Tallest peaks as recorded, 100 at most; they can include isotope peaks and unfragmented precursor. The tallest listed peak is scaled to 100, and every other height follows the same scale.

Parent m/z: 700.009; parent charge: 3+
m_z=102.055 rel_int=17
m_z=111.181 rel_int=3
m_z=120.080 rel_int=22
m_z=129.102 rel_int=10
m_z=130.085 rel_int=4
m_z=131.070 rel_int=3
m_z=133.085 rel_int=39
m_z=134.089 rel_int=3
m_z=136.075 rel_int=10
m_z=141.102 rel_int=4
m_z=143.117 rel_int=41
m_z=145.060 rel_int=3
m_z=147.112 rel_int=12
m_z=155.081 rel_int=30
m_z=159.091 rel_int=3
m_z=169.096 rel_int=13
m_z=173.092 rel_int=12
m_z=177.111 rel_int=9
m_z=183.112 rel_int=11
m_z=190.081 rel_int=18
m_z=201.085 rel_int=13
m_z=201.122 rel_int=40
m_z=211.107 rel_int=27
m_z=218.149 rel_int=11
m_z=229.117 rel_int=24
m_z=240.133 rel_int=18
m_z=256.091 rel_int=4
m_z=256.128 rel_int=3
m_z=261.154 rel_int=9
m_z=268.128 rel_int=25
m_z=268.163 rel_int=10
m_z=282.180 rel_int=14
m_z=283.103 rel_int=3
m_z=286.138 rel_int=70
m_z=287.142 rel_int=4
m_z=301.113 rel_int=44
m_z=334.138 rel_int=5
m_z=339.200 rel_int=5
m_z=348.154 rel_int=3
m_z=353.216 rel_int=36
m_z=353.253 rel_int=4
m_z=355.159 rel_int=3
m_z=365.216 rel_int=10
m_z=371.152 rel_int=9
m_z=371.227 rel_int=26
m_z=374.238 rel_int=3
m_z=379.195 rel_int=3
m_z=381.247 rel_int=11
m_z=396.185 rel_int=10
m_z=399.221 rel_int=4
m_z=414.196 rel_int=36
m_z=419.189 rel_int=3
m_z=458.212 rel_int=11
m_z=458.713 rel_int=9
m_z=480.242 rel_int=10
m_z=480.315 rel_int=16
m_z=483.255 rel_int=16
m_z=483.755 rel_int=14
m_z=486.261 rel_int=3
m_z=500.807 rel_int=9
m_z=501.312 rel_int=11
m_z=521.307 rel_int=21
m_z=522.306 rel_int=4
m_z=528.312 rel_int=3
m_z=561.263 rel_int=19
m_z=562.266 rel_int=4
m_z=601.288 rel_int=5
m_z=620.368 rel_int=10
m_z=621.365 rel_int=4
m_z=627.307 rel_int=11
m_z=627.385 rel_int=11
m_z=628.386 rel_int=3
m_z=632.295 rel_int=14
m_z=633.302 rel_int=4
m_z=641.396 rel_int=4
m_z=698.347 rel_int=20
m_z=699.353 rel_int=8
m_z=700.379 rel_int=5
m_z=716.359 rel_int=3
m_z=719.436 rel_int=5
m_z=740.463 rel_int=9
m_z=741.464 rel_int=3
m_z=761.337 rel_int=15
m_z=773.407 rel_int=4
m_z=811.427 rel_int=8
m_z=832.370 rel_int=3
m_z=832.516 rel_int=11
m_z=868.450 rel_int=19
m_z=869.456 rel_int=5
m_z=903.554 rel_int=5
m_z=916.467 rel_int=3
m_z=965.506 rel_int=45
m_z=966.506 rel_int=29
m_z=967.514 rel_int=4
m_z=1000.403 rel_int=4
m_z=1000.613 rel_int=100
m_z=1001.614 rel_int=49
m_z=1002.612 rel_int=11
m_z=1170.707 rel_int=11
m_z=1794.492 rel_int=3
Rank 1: (cam)-DQLFAEATAEPGIAFDFAK (likely, 65%) / D(cam)QLFAEATAEPGIAFDFAK (unlikely, 5%)
The doubt is over which residue is modified.
Precursor neutral mass: 2097.005 Da
Annotated peaks for the leading candidate: 102.055 immonium E, 120.080 immonium F, 129.102 y(1)-H2O, 130.085 y(1)-NH3, 145.060 a(1), 147.112 y(1), 183.112 y(3)++, 201.122 y(2)-NH3, 218.149 y(2), 268.163 int. PGI, 283.103 b(2)-H2O, 301.113 b(2), 334.138 int. AFD, 339.200 int. PGIA, 348.154 int. FAE, 355.159 int. AEPG, 365.216 y(3), 396.185 b(3)-H2O, 414.196 b(3), 419.189 int. FAEA, 480.242 y(4), 483.255 y(9)++, 483.755 y(9)++ isotope, 561.263 b(4), 562.266 b(4) isotope, 627.307 y(5), 632.295 b(5), 633.302 b(5) isotope, 698.347 y(6), 699.353 y(6) isotope, 761.337 b(6), 811.427 y(7), 832.370 b(7), 868.450 y(8), 869.456 y(8) isotope, 965.506 y(9), 966.506 y(9) isotope, 967.514 y(9) 2nd isotope

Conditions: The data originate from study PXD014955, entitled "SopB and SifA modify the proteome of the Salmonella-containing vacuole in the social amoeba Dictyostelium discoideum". The study's record names Dictyostelium discoideum and Salmonella enterica subsp. enterica serovar Typhimurium str. 14028S. Sample details: fraction: gel slice 6. Peptides were generated by digestion with trypsin. Data were collected with HCD fragmentation on Q Exactive.